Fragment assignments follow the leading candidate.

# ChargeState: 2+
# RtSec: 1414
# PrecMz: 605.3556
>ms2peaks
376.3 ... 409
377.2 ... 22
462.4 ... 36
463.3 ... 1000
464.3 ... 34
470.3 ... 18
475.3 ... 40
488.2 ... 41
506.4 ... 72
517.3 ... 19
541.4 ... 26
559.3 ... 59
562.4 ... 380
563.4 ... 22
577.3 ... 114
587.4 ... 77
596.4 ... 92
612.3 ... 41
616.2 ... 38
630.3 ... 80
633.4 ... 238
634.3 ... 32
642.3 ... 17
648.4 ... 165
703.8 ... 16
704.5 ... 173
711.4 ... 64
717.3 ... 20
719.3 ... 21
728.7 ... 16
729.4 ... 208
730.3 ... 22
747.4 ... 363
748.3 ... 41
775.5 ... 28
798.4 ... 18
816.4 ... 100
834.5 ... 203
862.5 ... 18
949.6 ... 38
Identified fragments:
y1 +K[TMT6plex] 376.3
y2 +S 463.3
y3 +V 562.4
y4 +A 633.4
y5 +A 704.5
y6 +A 775.5
y8 +SS 949.6
y8++ 475.3
b5 506.4
b6 +A 577.3
b7 +A 648.4
b8 +V 747.4
b9 +S 834.5
b5-H2O 488.2
b6-H2O 559.3
b7-H2O 630.3
b8-H2O 729.4
b9-H2O 816.4
parent-H2O++ 596.4
y1 iso1 377.2
y2 iso1 464.3
y3 iso1 563.4
y4 iso1 634.3
b8-H2O iso1 730.3
b8 iso1 748.3
Candidate: FLSSAAAVSK[TMT6plex] (99%)
Mods: a TMT 6/10/11-plex tag on K10; Monoisotopic mass: 1208.6968 Da; Error: -0.1 ppm; Intensity explained: 90%; Bonds covered: 7 of 9; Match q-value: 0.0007; Precursor neutral mass: 1208.697 Da

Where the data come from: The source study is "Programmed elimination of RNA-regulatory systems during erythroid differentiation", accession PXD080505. The study's record names Homo sapiens and Mus musculus. Conditions of this sample: material: sorted blood reticulocytes; method: TMT multiplexed, SPS-MS3 with FAIMS; fraction: BPRP fraction 08. Protease for the digest: trypsin. Frag. method: CID. Fragment m/z values are accurate only to about 0.5.